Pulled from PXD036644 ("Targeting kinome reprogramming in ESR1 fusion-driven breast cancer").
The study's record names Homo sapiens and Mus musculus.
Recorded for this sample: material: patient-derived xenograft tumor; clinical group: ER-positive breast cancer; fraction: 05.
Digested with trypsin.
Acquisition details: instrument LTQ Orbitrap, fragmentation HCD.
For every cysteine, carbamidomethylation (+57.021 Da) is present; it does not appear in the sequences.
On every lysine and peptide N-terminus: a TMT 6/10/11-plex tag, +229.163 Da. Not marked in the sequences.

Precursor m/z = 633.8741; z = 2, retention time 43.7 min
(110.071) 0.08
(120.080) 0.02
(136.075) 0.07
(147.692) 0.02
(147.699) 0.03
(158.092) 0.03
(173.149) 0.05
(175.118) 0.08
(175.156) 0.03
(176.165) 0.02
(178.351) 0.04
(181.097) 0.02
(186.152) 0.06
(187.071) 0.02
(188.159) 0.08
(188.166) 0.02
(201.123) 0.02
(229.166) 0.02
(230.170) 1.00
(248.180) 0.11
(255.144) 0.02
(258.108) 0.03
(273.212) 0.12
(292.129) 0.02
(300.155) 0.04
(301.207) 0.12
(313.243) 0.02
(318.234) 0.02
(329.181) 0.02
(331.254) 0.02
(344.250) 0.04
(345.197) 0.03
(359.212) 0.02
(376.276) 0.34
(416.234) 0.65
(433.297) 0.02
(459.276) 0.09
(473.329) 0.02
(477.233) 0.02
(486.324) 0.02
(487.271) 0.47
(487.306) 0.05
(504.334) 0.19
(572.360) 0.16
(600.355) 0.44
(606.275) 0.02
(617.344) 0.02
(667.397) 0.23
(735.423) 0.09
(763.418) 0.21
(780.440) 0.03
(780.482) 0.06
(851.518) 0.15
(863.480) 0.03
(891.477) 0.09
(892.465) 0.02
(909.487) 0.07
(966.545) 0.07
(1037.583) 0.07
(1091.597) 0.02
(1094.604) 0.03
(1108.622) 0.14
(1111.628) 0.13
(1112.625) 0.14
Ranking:
  ADALYQK: 0.99
Molecular formula: C52[13C]8H97N11[15N]2O16 | Calculated mass: 1265.7385 Da | Precursor mass error: -3.9 ppm | Intensity explained: 73% | Cleavages seen: 6 of 6 | Taxon: Homo sapiens
Annotation: 376.276 is y1, 504.334 is y2, 667.397 is y3, 780.482 is y4, 851.518 is y5, 966.545 is y6, 301.207 is b1, 416.234 is b2, 487.271 is b3, 600.355 is b4, 763.418 is b5, 891.477 is b6, 486.324 is y2-H2O, 487.306 is y2-NH3, 273.212 is a1, 459.276 is a3, 572.360 is a4, 735.423 is a5, 863.480 is a6, 187.071 is int DA, 292.129 is int YQ, 300.155 is int DAL, 136.075 is Imm-Y, 230.170 is whole tag